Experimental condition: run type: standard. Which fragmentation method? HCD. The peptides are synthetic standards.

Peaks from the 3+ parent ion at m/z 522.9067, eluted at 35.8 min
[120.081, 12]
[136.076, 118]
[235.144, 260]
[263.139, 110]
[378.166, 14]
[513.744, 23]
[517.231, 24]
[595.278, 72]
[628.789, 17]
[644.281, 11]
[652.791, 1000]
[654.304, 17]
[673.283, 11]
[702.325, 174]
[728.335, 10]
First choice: YVDYMMREFQGK
P(correct): 90%
Intensity explained: 98%; Bond coverage: 4 of 11; Measured neutral mass: 1565.698 Da; Order not shown by the fragments: M5-K12
Peak identities: y_8²⁺ at 513.744; y_9²⁺ at 595.278; y_10²⁺ at 652.791; y_11²⁺ at 702.325; b_2 at 263.139; b_3 at 378.166; y_10-NH3²⁺ at 644.281; b_10-H2O²⁺ at 673.283; a_2 at 235.144; precursor-NH3³⁺ at 517.231; imm(F) at 120.081; imm(Y) at 136.076